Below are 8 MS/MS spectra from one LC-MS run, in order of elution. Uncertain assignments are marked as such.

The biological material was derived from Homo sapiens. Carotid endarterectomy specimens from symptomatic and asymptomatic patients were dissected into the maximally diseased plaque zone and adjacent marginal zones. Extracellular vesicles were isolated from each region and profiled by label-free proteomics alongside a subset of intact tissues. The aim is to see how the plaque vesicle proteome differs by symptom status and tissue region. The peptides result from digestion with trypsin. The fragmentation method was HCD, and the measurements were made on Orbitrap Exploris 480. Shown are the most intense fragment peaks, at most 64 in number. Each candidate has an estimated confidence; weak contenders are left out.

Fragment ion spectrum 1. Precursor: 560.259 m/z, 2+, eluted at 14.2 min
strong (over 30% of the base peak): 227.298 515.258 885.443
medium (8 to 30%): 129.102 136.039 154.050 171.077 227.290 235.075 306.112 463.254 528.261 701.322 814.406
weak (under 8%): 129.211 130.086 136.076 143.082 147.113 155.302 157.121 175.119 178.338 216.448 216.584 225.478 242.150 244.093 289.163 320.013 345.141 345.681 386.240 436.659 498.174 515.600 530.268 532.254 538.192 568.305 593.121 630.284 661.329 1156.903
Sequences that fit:
* SM(+15.99)ALADPENR	0.99
Modified residues: oxidation on M2
Elemental formula: C44H74N14O18S
Cleavages seen: 7 of 9
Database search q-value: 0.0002
Interpreted peaks: 515.258 y4, 885.443 y8, 306.112 b3, 701.322 y6, 235.075 b2, 814.406 y7, 528.261 precursor-CH4SO²⁺, 171.077 b2-CH4SO, 630.284 y5, 175.119 y1, 289.163 y2

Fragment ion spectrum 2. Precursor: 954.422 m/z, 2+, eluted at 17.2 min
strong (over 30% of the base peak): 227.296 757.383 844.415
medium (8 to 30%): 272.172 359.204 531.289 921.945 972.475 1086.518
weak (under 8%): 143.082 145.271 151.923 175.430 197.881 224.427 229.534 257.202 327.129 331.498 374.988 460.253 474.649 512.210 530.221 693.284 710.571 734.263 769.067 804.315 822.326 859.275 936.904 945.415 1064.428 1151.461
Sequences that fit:
* AASDGQYENQSPEATSPR	0.99
Modified residues: none
Elemental formula: C77H118N24O33
Cleavages seen: 11 of 17
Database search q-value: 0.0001
Interpreted peaks: 757.383 y7, 844.415 y8, 1086.518 y10, 972.475 y9, 272.172 y2, 359.204 y3, 531.289 y5, 530.221 b6, 460.253 y4, 945.415 precursor-H2O²⁺, 1064.428 b10, 512.210 b6-H2O, 822.326 b8, 1151.461 b11, 804.315 b8-H2O, 143.082 b2, 693.284 b7, 327.129 b4-H2O

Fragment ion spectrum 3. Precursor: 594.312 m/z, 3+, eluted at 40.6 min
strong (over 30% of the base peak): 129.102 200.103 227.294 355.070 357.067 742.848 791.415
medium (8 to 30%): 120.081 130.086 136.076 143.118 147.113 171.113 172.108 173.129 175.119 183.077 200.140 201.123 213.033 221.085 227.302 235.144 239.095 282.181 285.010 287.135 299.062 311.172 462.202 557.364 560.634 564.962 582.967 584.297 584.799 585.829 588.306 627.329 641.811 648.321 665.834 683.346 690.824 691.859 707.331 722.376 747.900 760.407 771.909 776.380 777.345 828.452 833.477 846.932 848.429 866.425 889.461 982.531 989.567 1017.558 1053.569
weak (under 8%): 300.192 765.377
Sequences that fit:
* AQSLQEAAHQELNTLK	0.90
Modified residues: none
Elemental formula: C75H125N23O27
Cleavages seen: 6 of 15
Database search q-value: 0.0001
Interpreted peaks: 791.415 y14²⁺, 200.103 b2, 129.102 y1-H2O, 147.113 y1, 828.452 y7-NH3, 183.077 b2-NH3, 130.086 y1-NH3, 747.900 y13²⁺, 172.108 a2, 588.306 precursor-H2O³⁺, 287.135 b3, 627.329 y11²⁺, 846.932 y15-NH3²⁺, 1053.569 y9, 982.531 y8

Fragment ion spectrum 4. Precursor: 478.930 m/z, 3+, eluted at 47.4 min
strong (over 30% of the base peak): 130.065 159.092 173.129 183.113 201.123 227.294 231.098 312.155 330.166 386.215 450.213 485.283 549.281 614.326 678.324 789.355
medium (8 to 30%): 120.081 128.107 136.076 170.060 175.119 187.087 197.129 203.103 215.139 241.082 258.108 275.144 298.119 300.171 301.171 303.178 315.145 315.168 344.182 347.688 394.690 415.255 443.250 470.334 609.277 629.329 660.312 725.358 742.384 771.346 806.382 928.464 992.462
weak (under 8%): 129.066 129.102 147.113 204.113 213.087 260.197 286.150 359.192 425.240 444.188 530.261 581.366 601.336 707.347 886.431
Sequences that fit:
* VEHWGLDQPLLK	0.80
Interpreted peaks: 159.092 immonium W, 201.123 a2, 470.334 y4, 609.277 b5, 129.102 y1-H2O, 260.197 y2, 147.113 y1, 581.366 y5-NH3
Likely co-fragmented peptide: VTEIWQEVM(+15.99)QR, 3+, precursor 478.91. Ions: 175.119 y1, 303.178 y2, 330.166 b3, 443.250 b4, 450.213 y3, 549.281 y4, 629.329 b5, 678.324 y5, 806.382 y6, 886.431 b7, 992.462 y7

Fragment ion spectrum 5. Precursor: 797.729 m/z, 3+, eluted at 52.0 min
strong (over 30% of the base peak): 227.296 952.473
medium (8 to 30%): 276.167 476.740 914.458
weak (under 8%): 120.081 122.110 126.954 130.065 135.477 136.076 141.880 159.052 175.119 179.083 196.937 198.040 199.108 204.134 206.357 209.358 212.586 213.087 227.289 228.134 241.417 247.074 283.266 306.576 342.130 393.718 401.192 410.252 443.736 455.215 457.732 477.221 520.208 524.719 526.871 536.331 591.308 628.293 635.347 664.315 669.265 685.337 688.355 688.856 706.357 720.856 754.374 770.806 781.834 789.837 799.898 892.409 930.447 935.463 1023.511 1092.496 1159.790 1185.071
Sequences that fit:
* GRPVPM(+15.99)M(+15.99)IPDELAPTYSLDTR	0.99
Modified residues: oxidation on M6 and oxidation on M7
Elemental formula: C103H167N27O34S2
Cleavages seen: 10 of 20
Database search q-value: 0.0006
Interpreted peaks: 952.473 y8, 476.740 y8²⁺, 276.167 y2, 914.458 b8, 1023.511 y9, 754.374 y6, 401.192 b7²⁺, 410.252 b4, 457.732 b8²⁺, 342.130 int(PDE), 628.293 b11²⁺, 455.215 int(IPDE), 591.308 y5, 175.119 y1, 136.076 immonium Y

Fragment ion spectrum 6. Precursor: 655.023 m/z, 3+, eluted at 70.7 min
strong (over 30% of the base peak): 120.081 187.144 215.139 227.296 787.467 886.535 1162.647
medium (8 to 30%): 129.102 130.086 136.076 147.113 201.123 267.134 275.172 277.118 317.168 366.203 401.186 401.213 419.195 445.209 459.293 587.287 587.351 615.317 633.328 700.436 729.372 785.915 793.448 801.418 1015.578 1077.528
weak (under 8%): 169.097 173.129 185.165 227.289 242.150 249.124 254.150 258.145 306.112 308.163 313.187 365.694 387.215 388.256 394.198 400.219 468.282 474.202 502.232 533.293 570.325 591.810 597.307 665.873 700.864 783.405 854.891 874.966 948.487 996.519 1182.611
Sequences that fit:
* TILGTM(+15.99)PAFEVSLQALQK	0.99
Modified residues: oxidation on M6
Elemental formula: C88H147N21O27S
Cleavages seen: 12 of 17
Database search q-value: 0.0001
Interpreted peaks: 187.144 a2, 787.467 y7, 120.081 immonium F, 215.139 b2, 886.535 y8, 1162.647 y10, 633.328 b6, 1015.578 y9, 587.351 y5, 459.293 y4, 147.113 y1, 615.317 b6-H2O, 700.436 y6, 275.172 y2, 130.086 y1-NH3, 1077.528 b10, 277.118 int(FE), 129.102 y1-H2O, 801.418 b8, 201.123 int(SL), 445.209 int(PAFE), 419.195 int(LGTM(+15.99)), 258.145 y2-NH3, 665.873 y12²⁺, 173.129 int(SL-CO), 242.150 int(LQ), 388.256 y3, 874.966 y16²⁺, 570.325 y5-NH3, 948.487 b9, 249.124 int(FE-CO), 313.187 int(LQA), 169.097 int(PA), 468.282 b5-H2O, 783.405 b8-H2O, 400.219 int(SLQA), 306.112 int(GTM(+15.99))

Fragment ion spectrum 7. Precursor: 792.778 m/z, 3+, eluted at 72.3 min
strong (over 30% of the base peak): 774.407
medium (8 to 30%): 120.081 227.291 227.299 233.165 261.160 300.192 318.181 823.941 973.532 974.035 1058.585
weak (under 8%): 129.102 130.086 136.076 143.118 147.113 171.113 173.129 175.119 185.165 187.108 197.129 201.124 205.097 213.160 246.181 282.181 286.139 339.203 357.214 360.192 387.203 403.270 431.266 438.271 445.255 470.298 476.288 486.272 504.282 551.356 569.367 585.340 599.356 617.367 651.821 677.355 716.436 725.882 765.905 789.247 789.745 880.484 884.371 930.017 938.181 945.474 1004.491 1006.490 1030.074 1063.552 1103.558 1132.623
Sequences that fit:
* IFGLSVLVPPHIVGENTLEDVK	0.99
Modified residues: none
Elemental formula: C110H178N26O32
Cleavages seen: 13 of 21
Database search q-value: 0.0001
Interpreted peaks: 774.407 y14²⁺, 233.165 a2, 318.181 b3, 974.035 y18²⁺+i, 120.081 immonium F, 261.160 b2, 1058.585 y20²⁺, 973.532 y18²⁺, 823.941 y15²⁺, 300.192 int(LSV), 1103.558 y10, 930.017 y17²⁺, 880.484 y16²⁺, 246.181 y2, 677.355 y12²⁺, 185.165 int(VL-CO), 1004.491 y9, 403.270 a4, 213.160 int(VL), 147.113 y1, 431.266 b4, 725.882 y13²⁺, 143.118 int(GL-CO), 129.102 y1-H2O, 617.367 b6, 205.097 int(FG), 187.108 int(SV), 357.214 int(GLSV), 445.255 int(PPHI), 599.356 b6-H2O, 130.086 y1-NH3, 282.181 int(LSV-H2O), 286.139 int(VGE), 201.124 int(LS), 173.129 int(LS-CO), 171.113 int(GL), 197.129 int(VP), 1030.074 y19²⁺

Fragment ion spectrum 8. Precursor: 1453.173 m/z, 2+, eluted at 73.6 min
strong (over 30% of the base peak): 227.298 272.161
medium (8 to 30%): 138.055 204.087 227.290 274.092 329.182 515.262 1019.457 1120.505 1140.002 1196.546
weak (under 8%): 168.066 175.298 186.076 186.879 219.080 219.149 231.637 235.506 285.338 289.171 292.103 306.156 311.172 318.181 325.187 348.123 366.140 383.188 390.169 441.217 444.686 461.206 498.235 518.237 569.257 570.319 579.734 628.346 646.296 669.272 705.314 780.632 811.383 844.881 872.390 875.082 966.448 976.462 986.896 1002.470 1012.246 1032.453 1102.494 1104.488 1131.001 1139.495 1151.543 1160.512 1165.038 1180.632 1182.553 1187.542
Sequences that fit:
* APHPDQPEFTPVQDELEAM(+15.99)ELWGPGV	0.90
Modified residues: oxidation on M19
Elemental formula: C130H189N31O43S
Cleavages seen: 11 of 25
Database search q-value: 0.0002
Interpreted peaks: 272.161 y3, 515.262 y5, 329.182 y4, 1120.505 b10, 1019.457 b9, 646.296 b6, 306.156 b3, 1102.494 b10-H2O, 325.187 int(PVQ), 844.881 b15²⁺, 518.237 b5, 348.123 int(EAM(+15.99)), 461.206 int(LEAM(+15.99)), 311.172 y4-H2O, 872.390 b8, 628.346 y6, 569.257 int(PVQDE), 1139.495 b20²⁺, 390.169 int(M(+15.99)EL)